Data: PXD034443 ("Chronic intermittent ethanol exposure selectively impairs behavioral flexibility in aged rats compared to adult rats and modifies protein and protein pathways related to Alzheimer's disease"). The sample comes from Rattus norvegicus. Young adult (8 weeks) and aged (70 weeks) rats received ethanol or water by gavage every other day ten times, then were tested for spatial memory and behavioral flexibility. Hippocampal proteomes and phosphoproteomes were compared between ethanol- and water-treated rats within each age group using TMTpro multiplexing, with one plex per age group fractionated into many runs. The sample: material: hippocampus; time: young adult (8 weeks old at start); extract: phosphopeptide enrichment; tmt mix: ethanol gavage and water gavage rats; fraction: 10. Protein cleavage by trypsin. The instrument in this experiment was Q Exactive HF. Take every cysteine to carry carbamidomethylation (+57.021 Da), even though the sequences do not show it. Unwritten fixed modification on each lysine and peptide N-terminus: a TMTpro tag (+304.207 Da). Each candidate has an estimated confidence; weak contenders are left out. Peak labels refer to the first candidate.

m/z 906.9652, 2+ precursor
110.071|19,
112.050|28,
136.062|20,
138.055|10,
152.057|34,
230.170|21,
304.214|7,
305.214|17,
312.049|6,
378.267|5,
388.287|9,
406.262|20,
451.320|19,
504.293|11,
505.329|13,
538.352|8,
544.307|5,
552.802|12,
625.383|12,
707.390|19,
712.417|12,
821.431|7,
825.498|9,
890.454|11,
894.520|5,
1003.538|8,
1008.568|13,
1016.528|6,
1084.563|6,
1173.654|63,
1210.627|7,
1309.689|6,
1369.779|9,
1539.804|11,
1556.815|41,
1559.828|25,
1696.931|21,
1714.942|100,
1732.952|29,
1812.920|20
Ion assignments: 451.320 y1; 538.352 y2; 625.383 y3; 712.417 y4; 825.498 y5; 406.262 b1; 505.329 b2; 707.390 b4; 821.431 b5; 894.520 y6-H3PO4; 1008.568 y7-H3PO4; 1210.627 y9-H3PO4; 1309.689 y10-H3PO4; 890.454 b6-H3PO4; 1003.538 b7-H3PO4; 378.267 a1; 1812.920 p; 305.214 whole tag
Sequence: TVSDNS(+79.97)LSSSK (prob. 99%)
Calculated monoisotopic mass: 1811.9163 Da
Intensity explained: 30%
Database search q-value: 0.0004
Taxon: Rattus norvegicus
Neutral mass: 1811.916 Da